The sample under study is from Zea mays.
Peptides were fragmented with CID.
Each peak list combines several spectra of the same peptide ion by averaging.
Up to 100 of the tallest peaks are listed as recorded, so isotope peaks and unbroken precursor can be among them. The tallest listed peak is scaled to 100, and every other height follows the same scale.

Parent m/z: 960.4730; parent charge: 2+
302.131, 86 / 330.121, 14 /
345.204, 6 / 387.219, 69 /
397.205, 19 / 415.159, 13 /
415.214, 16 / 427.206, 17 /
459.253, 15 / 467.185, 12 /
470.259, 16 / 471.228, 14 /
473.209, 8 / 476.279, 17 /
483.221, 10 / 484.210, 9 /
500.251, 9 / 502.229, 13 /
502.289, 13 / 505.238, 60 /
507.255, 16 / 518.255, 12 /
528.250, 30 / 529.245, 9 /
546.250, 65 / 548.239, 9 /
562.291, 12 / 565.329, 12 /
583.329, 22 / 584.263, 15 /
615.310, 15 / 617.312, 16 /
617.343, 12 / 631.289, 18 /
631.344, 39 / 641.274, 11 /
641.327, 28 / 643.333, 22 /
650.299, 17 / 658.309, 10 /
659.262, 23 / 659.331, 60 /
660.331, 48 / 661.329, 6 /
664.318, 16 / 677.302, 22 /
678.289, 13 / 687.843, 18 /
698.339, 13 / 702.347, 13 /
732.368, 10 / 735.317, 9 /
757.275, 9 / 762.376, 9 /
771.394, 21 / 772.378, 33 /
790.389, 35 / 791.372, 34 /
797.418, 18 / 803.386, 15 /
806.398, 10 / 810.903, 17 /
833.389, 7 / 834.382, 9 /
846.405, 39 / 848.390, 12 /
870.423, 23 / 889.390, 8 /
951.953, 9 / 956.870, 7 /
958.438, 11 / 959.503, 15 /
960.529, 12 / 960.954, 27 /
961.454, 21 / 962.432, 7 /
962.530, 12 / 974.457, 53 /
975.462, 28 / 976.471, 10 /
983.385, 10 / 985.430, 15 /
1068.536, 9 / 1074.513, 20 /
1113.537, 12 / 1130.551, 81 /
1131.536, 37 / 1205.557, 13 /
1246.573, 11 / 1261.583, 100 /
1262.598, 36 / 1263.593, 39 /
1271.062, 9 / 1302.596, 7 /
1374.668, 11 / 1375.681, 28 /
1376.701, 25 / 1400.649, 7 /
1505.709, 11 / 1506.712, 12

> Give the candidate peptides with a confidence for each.
TEALMLMGVQNNLC[Carbamidomethyl]TPK (0.99)

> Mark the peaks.
302.131: b3
345.204: y3
387.219: a4
397.205: b4-H2O
415.214: b4
505.238: y4
518.255: a5
528.250: b5-H2O
529.245: b5-H2O isotope
546.250: b5
631.289: y11 2+
631.344: a6
641.327: b6-H2O
659.331: b6
660.331: b6 isotope
661.329: b6 2nd isotope
687.843: y12 2+
732.368: y6
762.376: a7
772.378: b7-H2O
790.389: b7
846.405: y7
951.953: prec-NH3 2+
974.457: y8
975.462: y8 isotope
976.471: y8 2nd isotope
1074.513: b10
1113.537: y10-NH3
1130.551: y10
1131.536: y10 isotope
1261.583: y11
1262.598: y11 isotope
1263.593: y11 2nd isotope
1302.596: b12
1374.668: y12
1505.709: y13
1506.712: y13 isotope

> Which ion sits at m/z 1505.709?
m/z: 1505.709 | Ion: y13 | Description: the last 13 residues (MLMGVQNNLCTPK), charge 1+